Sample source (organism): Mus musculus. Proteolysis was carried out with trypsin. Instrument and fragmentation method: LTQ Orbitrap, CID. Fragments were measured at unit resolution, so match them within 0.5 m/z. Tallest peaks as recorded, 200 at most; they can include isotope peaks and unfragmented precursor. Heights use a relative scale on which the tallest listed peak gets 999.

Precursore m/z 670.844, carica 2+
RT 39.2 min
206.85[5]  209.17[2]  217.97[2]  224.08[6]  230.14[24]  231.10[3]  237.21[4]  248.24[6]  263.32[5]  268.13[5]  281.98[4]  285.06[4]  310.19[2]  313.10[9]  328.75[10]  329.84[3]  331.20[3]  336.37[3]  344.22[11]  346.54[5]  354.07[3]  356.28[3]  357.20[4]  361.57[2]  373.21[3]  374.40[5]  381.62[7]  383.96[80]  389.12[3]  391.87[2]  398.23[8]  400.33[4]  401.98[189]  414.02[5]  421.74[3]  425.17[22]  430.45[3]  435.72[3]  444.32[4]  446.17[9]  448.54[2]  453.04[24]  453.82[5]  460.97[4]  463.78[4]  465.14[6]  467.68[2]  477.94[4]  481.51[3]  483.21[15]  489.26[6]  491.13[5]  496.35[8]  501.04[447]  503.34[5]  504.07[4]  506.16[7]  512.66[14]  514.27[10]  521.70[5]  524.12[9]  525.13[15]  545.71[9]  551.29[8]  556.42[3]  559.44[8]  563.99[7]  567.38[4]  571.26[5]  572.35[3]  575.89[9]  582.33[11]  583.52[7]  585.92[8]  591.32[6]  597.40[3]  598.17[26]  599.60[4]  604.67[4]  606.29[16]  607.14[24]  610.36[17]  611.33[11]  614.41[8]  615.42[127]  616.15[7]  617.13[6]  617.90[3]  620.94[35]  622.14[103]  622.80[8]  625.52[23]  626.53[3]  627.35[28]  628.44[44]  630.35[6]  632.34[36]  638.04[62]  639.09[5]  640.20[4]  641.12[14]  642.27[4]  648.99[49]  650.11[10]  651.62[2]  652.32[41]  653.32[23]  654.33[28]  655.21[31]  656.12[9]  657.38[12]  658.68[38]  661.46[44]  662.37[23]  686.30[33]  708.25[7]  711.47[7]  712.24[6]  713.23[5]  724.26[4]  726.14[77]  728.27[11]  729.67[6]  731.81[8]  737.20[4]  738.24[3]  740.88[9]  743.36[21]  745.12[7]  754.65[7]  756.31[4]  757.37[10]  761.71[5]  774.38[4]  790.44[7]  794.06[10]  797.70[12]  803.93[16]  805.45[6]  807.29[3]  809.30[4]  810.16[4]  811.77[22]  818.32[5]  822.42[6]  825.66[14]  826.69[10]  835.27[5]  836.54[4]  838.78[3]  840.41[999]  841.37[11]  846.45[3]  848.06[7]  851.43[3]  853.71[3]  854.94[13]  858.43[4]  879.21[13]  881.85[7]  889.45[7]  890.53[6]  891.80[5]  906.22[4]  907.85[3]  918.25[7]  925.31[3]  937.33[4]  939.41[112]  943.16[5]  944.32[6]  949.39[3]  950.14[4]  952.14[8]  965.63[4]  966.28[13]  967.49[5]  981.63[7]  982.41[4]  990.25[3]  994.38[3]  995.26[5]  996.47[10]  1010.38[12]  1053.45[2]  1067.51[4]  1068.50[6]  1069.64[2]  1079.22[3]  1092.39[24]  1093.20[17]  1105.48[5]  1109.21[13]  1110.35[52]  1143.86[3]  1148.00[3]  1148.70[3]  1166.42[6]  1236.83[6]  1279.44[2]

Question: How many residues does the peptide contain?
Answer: Peptide length = 13 residues.

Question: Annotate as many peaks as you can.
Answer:
  615.42 y(5)
  686.30 y(6) +A
  743.36 y(7) +G
  840.41 y(8) +P
  939.41 y(9) +V
  620.94 y(12)++ +ETA
  230.14 b(2) +[Carbamyl]-GE
  401.98 b(4) +TA
  501.04 b(5) +V
  655.21 b(7) +PG
  383.96 b(4)-H2O
  627.35 a(7)
  656.12 b(7) M+1
  841.37 y(8) M+1

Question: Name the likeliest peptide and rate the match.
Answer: [Carbamyl]-GETAVPGAPETLR
Confidence: probable